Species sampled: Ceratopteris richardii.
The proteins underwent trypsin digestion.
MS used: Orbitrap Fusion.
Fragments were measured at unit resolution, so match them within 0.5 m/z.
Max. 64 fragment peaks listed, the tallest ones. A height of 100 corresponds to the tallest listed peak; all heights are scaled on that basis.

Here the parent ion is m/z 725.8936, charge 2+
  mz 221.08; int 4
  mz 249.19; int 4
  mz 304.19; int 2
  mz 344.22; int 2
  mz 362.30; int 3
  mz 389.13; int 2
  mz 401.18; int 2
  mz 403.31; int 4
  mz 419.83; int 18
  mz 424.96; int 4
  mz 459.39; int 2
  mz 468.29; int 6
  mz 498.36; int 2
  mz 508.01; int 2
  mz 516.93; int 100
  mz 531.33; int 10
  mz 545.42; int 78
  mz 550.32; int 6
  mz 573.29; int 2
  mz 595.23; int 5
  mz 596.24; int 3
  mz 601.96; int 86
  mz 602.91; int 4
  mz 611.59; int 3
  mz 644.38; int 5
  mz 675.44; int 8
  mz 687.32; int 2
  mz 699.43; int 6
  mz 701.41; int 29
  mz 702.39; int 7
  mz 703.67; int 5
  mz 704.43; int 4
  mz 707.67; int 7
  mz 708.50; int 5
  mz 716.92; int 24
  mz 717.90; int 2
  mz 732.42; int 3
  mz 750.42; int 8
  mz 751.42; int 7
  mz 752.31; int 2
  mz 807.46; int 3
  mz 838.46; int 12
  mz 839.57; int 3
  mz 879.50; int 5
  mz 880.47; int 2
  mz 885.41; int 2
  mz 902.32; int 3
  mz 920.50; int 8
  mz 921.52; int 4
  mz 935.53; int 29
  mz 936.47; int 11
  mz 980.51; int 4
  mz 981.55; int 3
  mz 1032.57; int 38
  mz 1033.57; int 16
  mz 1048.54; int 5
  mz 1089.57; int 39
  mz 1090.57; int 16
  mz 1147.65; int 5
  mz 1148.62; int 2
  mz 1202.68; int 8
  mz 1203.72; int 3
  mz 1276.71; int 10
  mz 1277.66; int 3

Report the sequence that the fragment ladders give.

Precursor record: m/z 725.8936 | charge 2+ | neutral mass 1449.773 Da.

Here is the y series, read from the C-terminus and starting from water plus a proton (19.018):
y2 304.19: +285.17 = a mass that would fit E + R, or V + W
y3 403.31: +99.12 = V
y4 531.33: +128.02 = K/Q
y5 644.38: +113.05 = L/I
y6 701.41: +57.03 = G
y7 838.46: +137.05 = H
y8 935.53: +97.07 = P
y9 1032.57: +97.04 = P
y10 1089.57: +57.00 = G
y11 1202.68: +113.11 = L/I
From the final y ion to the whole peptide (MH+): 248.10 = a mass that would fit F + T, or M(+15.99) + T

b series, N-terminal end first, starting from the mass of a proton (1.007):
b2 249.19: +248.18 = a mass that would fit F + T, or M(+15.99) + T
b3 362.30: +113.11 = L/I
b? 750.42: +388.12 = residues left unassigned
b? 807.46: +57.04 = G
b? 920.50: +113.04 = L/I
b? 1048.54: +128.04 = K/Q
b? 1147.65: +99.11 = V
b? 1276.71: +129.06 = E
End of the b ladder to MH+ - H2O: 156.06 = R

Reading, N- to C-terminus: <gap 248.18>LGPPHGL(K/Q)VER (unresolved stretches are given as masses). Mass does not tell L from I, so L stands for either.

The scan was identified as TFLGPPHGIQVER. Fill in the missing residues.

248.18 Da is TF, whose residues add up to 248.116.
Whole peptide: calculated 1449.773 Da, measured 1449.773.

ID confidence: 0.99
Interpreted peaks:
- 221.08: a2
- 249.19: b2
- 304.19: y2
- 344.22: b3-H2O
- 362.30: b3
- 401.18: b4-H2O
- 403.31: y3
- 419.83: y7^2+
- 468.29: y8^2+
- 498.36: b5-H2O
- 516.93: y9^2+
- 531.33: y4
- 545.42: y10^2+
- 601.96: y11^2+
- 644.38: y5
- 675.44: y12^2+
- 701.41: y6
- 702.39: y6 M+1
- 716.92: parent-H2O^2+
- 732.42: b7-H2O
- 750.42: b7
- 807.46: b8
- 838.46: y7
- 839.57: y7 M+1
- 920.50: b9
- 921.52: b9 M+1
- 935.53: y8
- 936.47: y8 M+1
- 1032.57: y9
- 1033.57: y9 M+1
- 1048.54: b10
- 1089.57: y10
- 1090.57: y10 M+1
- 1147.65: b11
- 1148.62: b11 M+1
- 1202.68: y11
- 1203.72: y11 M+1
- 1276.71: b12
- 1277.66: b12 M+1